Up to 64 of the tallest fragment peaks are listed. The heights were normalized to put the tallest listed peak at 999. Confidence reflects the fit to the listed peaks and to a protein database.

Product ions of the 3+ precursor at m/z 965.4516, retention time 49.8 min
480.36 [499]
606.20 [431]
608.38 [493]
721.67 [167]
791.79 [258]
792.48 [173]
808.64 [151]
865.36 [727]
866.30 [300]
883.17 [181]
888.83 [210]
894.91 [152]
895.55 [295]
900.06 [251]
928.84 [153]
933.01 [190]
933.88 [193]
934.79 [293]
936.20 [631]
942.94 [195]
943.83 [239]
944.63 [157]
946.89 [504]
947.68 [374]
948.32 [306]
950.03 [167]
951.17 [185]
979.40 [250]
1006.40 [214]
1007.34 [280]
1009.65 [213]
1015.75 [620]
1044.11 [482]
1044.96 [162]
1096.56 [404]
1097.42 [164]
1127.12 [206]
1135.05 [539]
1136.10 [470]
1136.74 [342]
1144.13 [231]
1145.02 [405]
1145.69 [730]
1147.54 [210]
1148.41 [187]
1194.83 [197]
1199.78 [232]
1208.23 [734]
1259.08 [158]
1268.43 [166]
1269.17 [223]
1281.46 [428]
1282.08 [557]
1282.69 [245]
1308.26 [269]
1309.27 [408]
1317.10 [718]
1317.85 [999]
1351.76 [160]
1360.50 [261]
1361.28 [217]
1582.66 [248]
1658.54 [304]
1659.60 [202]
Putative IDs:
  VLM[+15.9949]FVC[+57.0215]VNPASYNASESNSSLQFASR, 99%
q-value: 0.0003
Protein match: Kinesin-like protein (Tb10.61.1750, Q388B7)
Position in protein: 782-807
Precursor neutral mass: 2893.333 Da
Stretches of unproven order: V1-M3, C6-V7, P9-A10, S11-A14, S15-E16
Explained peaks:
480.36: y(4)
606.20: b(5)
608.38: y(5)
721.67: y(6)
791.79: b(14)++
808.64: y(7)
865.36: b(7)
866.30: b(7) isotope
895.55: y(8)
900.06: b(16)++
943.83: b(17)++
979.40: b(8)
1009.65: y(9)
1015.75: y(19)++
1044.11: b(19)++
1096.56: y(10)
1097.42: y(10) isotope
1135.05: b(21)-H2O++
1144.13: b(21)++
1145.02: y(21)++
1147.54: b(10)
1148.41: b(10) isotope
1194.83: y(22)++
1208.23: b(22)++
1259.08: y(23)-H2O++
1268.43: y(23)++
1282.08: b(23)++
1308.26: b(24)-H2O++
1317.10: b(24)++
1351.76: b(25)-H2O++
1360.50: b(25)++
1582.66: b(14)

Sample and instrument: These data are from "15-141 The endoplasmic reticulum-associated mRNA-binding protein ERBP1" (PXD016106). The sample was taken from Trypanosoma brucei. The sample: material: bloodstream-form cells, affinity-purified protein complexes; extract: tandem affinity purification eluate. The proteins were cleaved with trypsin. Acquisition details: instrument LTQ Orbitrap, fragmentation CID. The fragment scans are low resolution (about ±0.5 m/z).